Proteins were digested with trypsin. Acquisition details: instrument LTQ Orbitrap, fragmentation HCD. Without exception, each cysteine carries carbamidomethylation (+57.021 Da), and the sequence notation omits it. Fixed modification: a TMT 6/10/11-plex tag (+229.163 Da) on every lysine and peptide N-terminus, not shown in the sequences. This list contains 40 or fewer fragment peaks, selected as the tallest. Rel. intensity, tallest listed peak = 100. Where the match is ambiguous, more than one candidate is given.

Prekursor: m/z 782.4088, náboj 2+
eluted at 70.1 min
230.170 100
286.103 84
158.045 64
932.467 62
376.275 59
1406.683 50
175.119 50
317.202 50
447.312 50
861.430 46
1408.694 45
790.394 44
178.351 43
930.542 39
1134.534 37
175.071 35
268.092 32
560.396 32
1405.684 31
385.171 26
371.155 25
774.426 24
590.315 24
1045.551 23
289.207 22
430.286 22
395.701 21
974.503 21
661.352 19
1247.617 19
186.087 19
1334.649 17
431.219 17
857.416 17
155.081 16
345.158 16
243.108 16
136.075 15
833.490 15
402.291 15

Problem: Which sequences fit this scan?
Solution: SICAEAALCALR
How sure: near certain

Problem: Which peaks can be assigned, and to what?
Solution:
m/z 175.119: y1
m/z 230.170: whole tag
m/z 289.207: a1
m/z 317.202: b1
m/z 345.158: ICA internal
m/z 402.291: a2
m/z 430.286: b2
m/z 590.315: b3
m/z 661.352: b4
m/z 774.426: y7
m/z 790.394: b5
m/z 861.430: b6
m/z 932.467: b7
m/z 974.503: y9
m/z 1045.551: b8
m/z 1134.534: y10
m/z 1247.617: y11

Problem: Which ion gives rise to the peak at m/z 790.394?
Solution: m/z 790.394: b5, the first 5 residues (SICAE), charge 1+.

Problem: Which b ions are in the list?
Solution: b1, b2, b3, b4, b5, b6, b7 and b8.

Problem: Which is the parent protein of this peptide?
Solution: ATPase family AAA domain-containing protein 2 (ATAD2, Q6PL18, Homo sapiens), residues 641 to 652; the same sequence is also encoded elsewhere (other genes: 1).